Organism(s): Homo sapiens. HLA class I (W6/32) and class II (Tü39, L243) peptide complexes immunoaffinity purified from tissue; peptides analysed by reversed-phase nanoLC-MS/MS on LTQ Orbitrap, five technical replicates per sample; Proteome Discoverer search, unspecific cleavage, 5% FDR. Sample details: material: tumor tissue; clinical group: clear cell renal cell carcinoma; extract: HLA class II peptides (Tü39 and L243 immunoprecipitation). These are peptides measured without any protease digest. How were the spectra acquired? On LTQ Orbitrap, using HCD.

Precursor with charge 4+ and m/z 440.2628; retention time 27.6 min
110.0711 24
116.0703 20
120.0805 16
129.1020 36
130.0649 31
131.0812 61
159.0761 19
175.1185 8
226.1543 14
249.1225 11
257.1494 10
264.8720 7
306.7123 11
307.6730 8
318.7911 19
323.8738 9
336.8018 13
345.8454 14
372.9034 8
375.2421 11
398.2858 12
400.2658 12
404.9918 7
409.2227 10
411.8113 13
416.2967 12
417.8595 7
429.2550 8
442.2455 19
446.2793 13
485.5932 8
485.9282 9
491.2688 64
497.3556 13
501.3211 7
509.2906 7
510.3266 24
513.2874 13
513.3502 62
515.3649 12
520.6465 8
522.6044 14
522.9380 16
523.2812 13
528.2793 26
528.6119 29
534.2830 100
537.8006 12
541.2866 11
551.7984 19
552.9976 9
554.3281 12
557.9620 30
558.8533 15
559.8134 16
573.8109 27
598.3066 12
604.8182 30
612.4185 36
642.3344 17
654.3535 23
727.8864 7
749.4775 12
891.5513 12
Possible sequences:
- TPRWTPKAAHVLRKP | very high, 99%
PTMs: none
Elemental formula: C81H132N26O18
Calculated mass: 1757.0213 Da
Intensity explained: 32%
Observed mass: 1757.022 Da
Labelled peaks: 513.3502 [y4], 612.4185 [y5], 573.8109 [b10^2], 510.3266 [y9^2], 110.0711 [H immonium], 116.0703 [y1], 642.3344 [b5], 558.8533 [y10^2], 226.1543 [y2-H2O], 497.3556 [int(VLRK)], 446.2793 [y8^2], 523.2812 [b4-H2O], 398.2858 [int(LRK)], 400.2658 [y3], 891.5513 [y8], 749.4775 [y6], 306.7123 [y5^2], 375.2421 [y6^2], 541.2866 [b4], 552.9976 [y14^3], 372.9034 [y10^3], 520.6465 [y13^3]